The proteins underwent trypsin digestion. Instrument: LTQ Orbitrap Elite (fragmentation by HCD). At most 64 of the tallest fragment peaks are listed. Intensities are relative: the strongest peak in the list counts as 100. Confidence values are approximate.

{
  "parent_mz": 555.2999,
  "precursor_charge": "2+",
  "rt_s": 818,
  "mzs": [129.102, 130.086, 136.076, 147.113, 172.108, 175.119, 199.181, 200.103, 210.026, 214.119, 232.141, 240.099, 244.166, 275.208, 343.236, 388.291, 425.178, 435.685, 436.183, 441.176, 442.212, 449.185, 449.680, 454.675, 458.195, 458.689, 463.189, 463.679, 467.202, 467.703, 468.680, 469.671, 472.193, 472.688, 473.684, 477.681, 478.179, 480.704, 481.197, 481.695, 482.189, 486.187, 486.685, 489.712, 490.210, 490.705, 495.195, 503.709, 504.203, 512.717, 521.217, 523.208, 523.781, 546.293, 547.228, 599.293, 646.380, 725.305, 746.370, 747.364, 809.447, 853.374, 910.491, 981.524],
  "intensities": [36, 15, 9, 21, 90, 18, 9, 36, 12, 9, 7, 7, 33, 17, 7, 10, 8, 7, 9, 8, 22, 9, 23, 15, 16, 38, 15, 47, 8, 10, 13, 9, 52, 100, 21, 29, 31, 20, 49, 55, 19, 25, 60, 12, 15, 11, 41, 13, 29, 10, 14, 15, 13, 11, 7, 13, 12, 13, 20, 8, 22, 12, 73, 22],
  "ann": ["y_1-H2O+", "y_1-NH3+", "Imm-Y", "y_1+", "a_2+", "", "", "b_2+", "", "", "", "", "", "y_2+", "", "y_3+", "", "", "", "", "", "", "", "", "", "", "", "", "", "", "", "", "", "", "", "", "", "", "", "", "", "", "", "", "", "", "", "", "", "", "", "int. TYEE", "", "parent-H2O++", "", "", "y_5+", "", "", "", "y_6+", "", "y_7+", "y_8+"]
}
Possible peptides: {"(+57.02)-AATYEEIKK": 0.65}
Precursor neutral mass: 1108.585 Da